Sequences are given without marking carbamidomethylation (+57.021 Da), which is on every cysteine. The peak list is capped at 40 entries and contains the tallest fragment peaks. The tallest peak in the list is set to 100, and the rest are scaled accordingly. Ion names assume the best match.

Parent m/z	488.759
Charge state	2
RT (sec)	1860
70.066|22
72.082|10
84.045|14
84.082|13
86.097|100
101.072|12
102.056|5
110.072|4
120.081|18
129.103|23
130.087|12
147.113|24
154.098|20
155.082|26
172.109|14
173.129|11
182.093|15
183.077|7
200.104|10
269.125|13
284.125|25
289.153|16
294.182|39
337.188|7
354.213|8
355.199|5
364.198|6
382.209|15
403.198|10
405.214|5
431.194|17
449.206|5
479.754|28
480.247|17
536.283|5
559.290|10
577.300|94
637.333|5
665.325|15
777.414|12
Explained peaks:
y(1): 147.113
y(2): 294.182
y(4): 480.247
y(5): 577.300
y(5)++: 289.153
y(7): 777.414
b(2): 200.104
y(1)-H2O: 129.103
y(1)-NH3: 130.087
y(3)-H2O: 405.214
y(5)-H2O: 559.290
b(2)-H2O: 182.093
b(2)-NH3: 183.077
b(3)-H2O: 269.125
b(4)-H2O: 382.209
b(6)-H2O: 536.283
b(7)-H2O: 665.325
a(1): 101.072
a(2): 172.109
parent-H2O++: 479.754
PG internal: 155.082
PGE internal: 284.125
SLPG internal: 355.199
PGEF internal: 431.194
imm. P: 70.066
imm. E-H2O: 84.045
imm. K-NH3: 84.082
imm. L/I: 86.097
imm. E: 102.056
imm. F: 120.081
Candidates:
1. QASLPGEFK: confident
Molecular formula: C44H69N11O14 | Theoretical neutral mass: 975.5025 Da | Cleavages seen: 5 of 8

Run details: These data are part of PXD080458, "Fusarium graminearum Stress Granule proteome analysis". The sample analysed here came from Fusarium graminearum. The sample: extract: stress granule-enriched fraction. The proteins were cleaved with trypsin. Spectra from Q Exactive.